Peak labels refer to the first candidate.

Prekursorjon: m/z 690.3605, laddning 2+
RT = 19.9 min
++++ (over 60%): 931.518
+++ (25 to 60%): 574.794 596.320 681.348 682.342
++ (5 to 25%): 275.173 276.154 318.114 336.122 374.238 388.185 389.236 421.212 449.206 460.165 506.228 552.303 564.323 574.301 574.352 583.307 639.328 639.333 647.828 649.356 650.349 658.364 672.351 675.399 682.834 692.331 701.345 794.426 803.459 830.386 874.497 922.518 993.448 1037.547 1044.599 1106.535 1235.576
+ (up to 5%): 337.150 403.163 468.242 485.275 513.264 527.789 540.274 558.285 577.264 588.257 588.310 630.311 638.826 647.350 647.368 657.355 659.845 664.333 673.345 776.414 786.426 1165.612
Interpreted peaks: 931.518 [y9], 681.348 [p-18^2+], 596.320 [y11^2+], 1044.599 [y10], 803.459 [y7], 336.122 [b3], 874.497 [y8], 675.399 [y6], 658.364 [p-64^2+], 318.114 [b3-18], 506.228 [b5], 564.323 [y11-64^2+], 374.238 [y3], 275.173 [y2], 574.352 [y5], 449.206 [b4], 421.212 [a4], 577.264 [b6], 513.264 [b6-64], 786.426 [y7-17]
Peptide: STM(+15.99)IGAQTSIVQK
Reliability: low
Competing matches: STM(+15.99)IGAQTSLVQK, low
Neutral mass: 1378.706 Da
Likely co-fragmented peptide: SEQDKIEYLEK, 2+, precursor 691.34. Ions: 276.154 [y2], 389.236 [y3], 460.165 [b4], 552.303 [y4], 588.257 [b5], 701.345 [b6], 794.426 [y6], 830.386 [b7], 922.518 [y7], 993.448 [b8], 1037.547 [y8], 1106.535 [b9], 1165.612 [y9], 1235.576 [b10]

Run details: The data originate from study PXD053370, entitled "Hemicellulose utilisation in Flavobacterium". This sample is of Flavobacterium sp. F52 origin. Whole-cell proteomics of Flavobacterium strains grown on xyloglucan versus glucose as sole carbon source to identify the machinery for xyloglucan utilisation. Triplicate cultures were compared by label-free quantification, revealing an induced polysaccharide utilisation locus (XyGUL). Sample details: strain: DSM2064 (UW101); material: whole cells; medium: minimal A medium with xyloglucan. Proteins were proteolysed with trypsin. The experiment used Orbitrap Fusion as its mass spectrometer.